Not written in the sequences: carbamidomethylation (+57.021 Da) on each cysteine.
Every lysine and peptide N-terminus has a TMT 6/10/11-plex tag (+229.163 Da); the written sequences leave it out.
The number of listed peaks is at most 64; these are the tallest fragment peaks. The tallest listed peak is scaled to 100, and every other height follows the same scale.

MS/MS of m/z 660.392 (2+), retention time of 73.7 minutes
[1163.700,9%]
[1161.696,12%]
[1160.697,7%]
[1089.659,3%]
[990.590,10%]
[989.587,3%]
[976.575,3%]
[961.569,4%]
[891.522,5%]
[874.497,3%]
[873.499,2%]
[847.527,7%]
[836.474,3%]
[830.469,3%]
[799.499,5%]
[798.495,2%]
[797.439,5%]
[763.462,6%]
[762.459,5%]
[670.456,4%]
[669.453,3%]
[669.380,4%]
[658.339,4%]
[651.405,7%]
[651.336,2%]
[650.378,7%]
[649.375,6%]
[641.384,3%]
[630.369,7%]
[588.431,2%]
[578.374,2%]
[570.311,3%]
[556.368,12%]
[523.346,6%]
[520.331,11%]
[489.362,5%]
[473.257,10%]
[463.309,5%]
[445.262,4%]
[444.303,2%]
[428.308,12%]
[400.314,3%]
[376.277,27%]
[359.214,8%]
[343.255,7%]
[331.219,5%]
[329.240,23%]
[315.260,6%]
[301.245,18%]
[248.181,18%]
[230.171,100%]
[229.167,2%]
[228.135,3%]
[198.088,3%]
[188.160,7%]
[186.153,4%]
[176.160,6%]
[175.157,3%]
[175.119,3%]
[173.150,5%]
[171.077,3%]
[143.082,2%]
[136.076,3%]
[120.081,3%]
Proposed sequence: ENPVQFK, probability 99%
Intensity explained: 41%
Organism: Mus musculus
Precursor neutral mass: 1318.769 Da
Residues whose order the peaks leave open: none
Interpreted peaks:
[1163.700,9%] ?
[1161.696,12%] ?
[1160.697,7%] ?
[1089.659,3%] ?
[990.590,10%] ?
[989.587,3%] ?
[976.575,3%] ?
[961.569,4%] y6
[891.522,5%] ?
[874.497,3%] ?
[873.499,2%] ?
[847.527,7%] y5
[836.474,3%] ?
[830.469,3%] ?
[799.499,5%] ?
[798.495,2%] ?
[797.439,5%] b5
[763.462,6%] ?
[762.459,5%] ?
[670.456,4%] ?
[669.453,3%] ?
[669.380,4%] b4
[658.339,4%] ?
[651.405,7%] y3
[651.336,2%] ?
[650.378,7%] ?
[649.375,6%] ?
[641.384,3%] a4
[630.369,7%] ?
[588.431,2%] ?
[578.374,2%] ?
[570.311,3%] b3
[556.368,12%] ?
[523.346,6%] y2
[520.331,11%] ?
[489.362,5%] ?
[473.257,10%] b2
[463.309,5%] ?
[445.262,4%] a2
[444.303,2%] ?
[428.308,12%] ?
[400.314,3%] ?
[376.277,27%] y1
[359.214,8%] b1
[343.255,7%] ?
[331.219,5%] a1
[329.240,23%] ?
[315.260,6%] ?
[301.245,18%] ?
[248.181,18%] ?
[230.171,100%] intact tag
[229.167,2%] ?
[228.135,3%] ?
[198.088,3%] ?
[188.160,7%] ?
[186.153,4%] ?
[176.160,6%] ?
[175.157,3%] ?
[175.119,3%] ?
[173.150,5%] ?
[171.077,3%] ?
[143.082,2%] ?
[136.076,3%] ?
[120.081,3%] imm F

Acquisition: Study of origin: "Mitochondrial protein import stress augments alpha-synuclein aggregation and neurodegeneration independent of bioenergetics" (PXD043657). Biological source: Mus musculus. Mouse model of Parkinson disease expressing A53T alpha-synuclein was compared with the same model carrying a mild mitochondrial protein import clogger (Ant1 mutant). Detergent-insoluble fractions of spinal cord were analysed by TMT proteomics to find co-aggregating mitochondrial proteins. Sample details: material: spinal cord, Triton X-100 insoluble fraction; extract: 0.5% Triton X-100 insoluble fraction. The enzyme used for digestion was trypsin. MS used: Orbitrap Fusion Lumos.